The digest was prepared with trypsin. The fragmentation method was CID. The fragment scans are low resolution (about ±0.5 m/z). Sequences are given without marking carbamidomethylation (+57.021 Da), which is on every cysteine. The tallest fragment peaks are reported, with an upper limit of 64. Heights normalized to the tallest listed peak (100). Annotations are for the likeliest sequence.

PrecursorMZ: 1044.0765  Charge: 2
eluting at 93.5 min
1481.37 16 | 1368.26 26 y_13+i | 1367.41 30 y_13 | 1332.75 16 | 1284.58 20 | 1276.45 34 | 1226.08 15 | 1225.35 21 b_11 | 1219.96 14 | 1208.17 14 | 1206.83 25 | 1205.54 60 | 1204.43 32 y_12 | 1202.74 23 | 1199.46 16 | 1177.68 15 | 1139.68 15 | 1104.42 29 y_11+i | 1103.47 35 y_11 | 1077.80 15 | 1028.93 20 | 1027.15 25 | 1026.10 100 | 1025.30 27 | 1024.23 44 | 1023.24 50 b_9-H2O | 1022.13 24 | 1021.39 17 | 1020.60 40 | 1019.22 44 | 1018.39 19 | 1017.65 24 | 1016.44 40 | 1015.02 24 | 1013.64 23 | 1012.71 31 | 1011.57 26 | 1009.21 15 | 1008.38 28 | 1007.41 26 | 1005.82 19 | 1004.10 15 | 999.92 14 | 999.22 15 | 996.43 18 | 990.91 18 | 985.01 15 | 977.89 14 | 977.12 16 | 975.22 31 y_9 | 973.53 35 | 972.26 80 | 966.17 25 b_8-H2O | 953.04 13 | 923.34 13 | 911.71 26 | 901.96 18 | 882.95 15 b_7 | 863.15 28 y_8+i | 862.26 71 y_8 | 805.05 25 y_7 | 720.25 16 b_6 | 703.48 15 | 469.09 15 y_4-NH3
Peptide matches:
* VQDYTLYTGALGTAFLLLK (highly likely, 90%)
Monoisotopic mass: 2086.1350 Da
Precursor mass error: +1.6 ppm
Matched intensity: 27%
Backbone bonds with an ion: 6 of 18
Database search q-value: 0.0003
Order not shown by the fragments: V1-L6, G9-A10, T13-K19